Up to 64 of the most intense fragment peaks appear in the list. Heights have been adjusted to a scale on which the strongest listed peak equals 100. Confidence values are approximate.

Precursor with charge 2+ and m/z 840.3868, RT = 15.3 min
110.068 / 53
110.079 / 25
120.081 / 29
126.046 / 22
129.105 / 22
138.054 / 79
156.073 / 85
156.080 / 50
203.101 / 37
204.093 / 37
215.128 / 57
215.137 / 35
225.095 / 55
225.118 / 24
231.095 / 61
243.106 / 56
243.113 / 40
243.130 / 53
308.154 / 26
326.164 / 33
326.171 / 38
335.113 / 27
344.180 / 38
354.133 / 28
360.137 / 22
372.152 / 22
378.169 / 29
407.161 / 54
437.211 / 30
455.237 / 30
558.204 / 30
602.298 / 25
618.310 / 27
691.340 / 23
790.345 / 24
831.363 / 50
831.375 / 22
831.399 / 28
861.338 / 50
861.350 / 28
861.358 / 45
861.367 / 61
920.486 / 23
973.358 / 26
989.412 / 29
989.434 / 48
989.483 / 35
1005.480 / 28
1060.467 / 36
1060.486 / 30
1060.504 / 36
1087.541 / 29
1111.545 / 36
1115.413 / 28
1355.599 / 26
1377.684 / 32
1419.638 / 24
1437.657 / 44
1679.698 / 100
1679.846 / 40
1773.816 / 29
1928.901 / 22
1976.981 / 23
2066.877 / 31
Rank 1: ELTEFAKTCVADESH 0.99
Elemental formula: C71H110N18O27S
Bond coverage: 10 of 14
Species: Bos taurus
Neutral mass: 1678.759 Da
Residues the ladder does not order: E1-L2, E4-F5, C9-V10, A11-D12
Peak labels: 120.081 imm F, 156.080 y1, 215.137 a2, 225.095 y2-18, 225.118 b2-18, 243.106 y2, 243.130 b2, 326.171 b3-18, 344.180 b3, 354.133 y3-18, 372.152 y3, 378.169 TEF internal, 558.204 y5, 602.298 b5-18, 691.340 b6, 831.375 parent-18^2, 861.338 y8, 920.486 b8, 989.434 y9, 1005.480 b9-18, 1060.467 y10, 1419.638 b13-18, 1437.657 b13

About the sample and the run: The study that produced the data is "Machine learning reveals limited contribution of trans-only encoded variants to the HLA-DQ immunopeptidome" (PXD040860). The sample comes from Homo sapiens. Experimental condition: run type: fraction series; strain: IHW09060; material: HLA-homozygous B lymphoblastoid cells; medium: RPMI with 15% fetal bovine serum and sodium pyruvate; extract: HLA-DQ-bound peptides (SPVL3 antibody affinity eluate); fraction: RP-HPLC fraction 20. Protease digestion: not performed. The instrument in this experiment was TripleTOF 5600.